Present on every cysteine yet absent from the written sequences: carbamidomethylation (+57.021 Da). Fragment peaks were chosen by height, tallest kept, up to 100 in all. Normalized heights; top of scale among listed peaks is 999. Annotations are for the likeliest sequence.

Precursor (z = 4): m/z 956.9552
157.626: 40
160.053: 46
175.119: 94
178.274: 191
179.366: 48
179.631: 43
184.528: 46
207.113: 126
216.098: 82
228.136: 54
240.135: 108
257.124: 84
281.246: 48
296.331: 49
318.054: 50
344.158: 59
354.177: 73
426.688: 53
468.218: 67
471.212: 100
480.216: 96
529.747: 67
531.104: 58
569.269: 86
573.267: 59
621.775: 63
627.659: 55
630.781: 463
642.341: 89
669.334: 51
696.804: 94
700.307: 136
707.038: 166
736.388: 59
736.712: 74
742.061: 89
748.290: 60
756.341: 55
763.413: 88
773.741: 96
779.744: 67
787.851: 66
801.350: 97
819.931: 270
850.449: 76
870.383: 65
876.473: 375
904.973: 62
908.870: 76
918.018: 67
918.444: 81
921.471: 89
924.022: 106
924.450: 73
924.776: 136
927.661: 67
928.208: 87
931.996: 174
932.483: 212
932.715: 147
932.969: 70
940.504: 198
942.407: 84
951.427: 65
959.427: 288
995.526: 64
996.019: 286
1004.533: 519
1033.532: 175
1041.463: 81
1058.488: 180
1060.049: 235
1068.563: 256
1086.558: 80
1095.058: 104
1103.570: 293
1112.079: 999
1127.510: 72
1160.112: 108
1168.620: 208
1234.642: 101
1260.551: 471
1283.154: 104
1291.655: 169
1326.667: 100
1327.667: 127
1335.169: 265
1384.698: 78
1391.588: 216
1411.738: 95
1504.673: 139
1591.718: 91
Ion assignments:
175.12: y1
216.10: internal NT
228.14: internal LN
240.14: b2-H3PO4
257.12: internal QQ
344.16: internal SQQ
354.18: b3-H3PO4
468.22: b4-H3PO4
480.22: b9-H3PO4++
529.75: b10-H3PO4++
569.27: b5-H3PO4
573.27: b11-H3PO4++
630.78: b12-H3PO4++
642.34: y10++
700.31: b6-H3PO4
801.35: b7-H3PO4
819.93: y13++
876.47: y14++
932.00: y15-NH3++
932.48: y15-NH3++ 13C
932.97: y15-NH3++ 13C2
940.50: y15++
959.43: b9-H3PO4
995.53: y16-H2O++
996.02: y16-NH3++
1004.53: y16++
1033.53: y8
1058.49: b10-H3PO4
1060.05: y17-NH3++
1068.56: y17++
1103.57: y18-NH3++
1112.08: y18++
1160.11: y19-NH3++
1168.62: y19++
1260.55: b12-H3PO4
1291.66: y21++
1326.67: y22-NH3++
1335.17: y22++
1384.70: y23++
1391.59: b13-H3PO4
1411.74: y11
1504.67: b14-H3PO4
1591.72: b15-H3PO4
Rank 1: [+42.0106]-S[+79.9663]KNNTMTSAVSDMLSQQQLNLQHLHNLQQHTR
Confidence in the match: 98%
Lower-ranked matches: -
Precursor mass error: +0.9 ppm | Explained intensity: 68%

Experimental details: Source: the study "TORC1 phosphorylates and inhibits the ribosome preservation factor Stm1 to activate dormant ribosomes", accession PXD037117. Species in the dataset: Saccharomyces cerevisiae and Homo sapiens. Conditions of this sample: extract: phosphopeptides (Fe(III)-IMAC enrichment). Source instrument: Orbitrap Fusion Lumos.